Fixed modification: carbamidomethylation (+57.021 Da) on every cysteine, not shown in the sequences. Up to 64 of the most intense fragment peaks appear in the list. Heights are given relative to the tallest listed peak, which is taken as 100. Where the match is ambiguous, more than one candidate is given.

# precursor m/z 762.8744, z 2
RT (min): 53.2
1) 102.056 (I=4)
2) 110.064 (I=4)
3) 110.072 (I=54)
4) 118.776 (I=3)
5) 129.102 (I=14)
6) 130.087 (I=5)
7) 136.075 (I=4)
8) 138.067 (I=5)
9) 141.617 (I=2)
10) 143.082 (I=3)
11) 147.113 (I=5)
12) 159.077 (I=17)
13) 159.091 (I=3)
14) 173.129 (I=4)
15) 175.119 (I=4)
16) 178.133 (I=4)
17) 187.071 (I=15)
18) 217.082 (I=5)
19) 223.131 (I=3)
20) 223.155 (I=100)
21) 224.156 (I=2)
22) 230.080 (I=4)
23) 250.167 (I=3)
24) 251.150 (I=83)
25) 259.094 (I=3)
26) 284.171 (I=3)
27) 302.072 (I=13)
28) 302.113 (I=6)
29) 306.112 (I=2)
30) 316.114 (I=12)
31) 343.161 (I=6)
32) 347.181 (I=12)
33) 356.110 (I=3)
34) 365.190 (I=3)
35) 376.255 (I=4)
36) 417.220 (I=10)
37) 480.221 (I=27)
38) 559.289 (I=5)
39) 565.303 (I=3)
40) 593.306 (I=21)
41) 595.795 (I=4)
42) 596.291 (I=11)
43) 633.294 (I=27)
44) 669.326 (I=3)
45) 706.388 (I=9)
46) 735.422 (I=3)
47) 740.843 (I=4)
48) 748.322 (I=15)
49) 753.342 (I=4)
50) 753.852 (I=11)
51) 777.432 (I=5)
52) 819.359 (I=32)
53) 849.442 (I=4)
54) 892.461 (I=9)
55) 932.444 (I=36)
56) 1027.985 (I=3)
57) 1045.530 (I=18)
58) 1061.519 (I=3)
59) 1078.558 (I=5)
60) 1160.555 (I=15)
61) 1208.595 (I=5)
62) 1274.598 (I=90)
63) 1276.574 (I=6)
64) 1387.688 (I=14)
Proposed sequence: HINDLLADSEGNAR
Probability: 99%
PTMs: none
Error: +0.9 ppm
Matched intensity: 77%
Backbone bonds with an ion: 10 of 13
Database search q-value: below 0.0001
Precursor neutral mass: 1523.734 Da
Ion assignments: 175.119 (y1), 417.220 (y4), 633.294 (y6), 748.322 (y7), 819.359 (y8), 932.444 (y9), 1045.530 (y10), 1160.555 (y11), 1274.598 (y12), 1387.688 (y13), 251.150 (b2), 365.190 (b3), 480.221 (b4), 593.306 (b5), 706.388 (b6), 777.432 (b7), 892.461 (b8), 347.181 (b3-H2O), 223.155 (a2), 159.077 (int AD-CO), 187.071 (int AD), 217.082 (int SE), 343.161 (int IND), 102.056 (immonium E), 110.072 (immonium H)

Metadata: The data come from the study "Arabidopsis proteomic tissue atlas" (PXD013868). Biological source: Arabidopsis thaliana. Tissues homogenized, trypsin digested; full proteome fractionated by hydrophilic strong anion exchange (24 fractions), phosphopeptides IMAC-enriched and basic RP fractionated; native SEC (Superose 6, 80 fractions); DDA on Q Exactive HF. Sample details: strain: Columbia-0; genotype: wild type. Enzyme: trypsin. Run on Q Exactive HF, fragmented with HCD.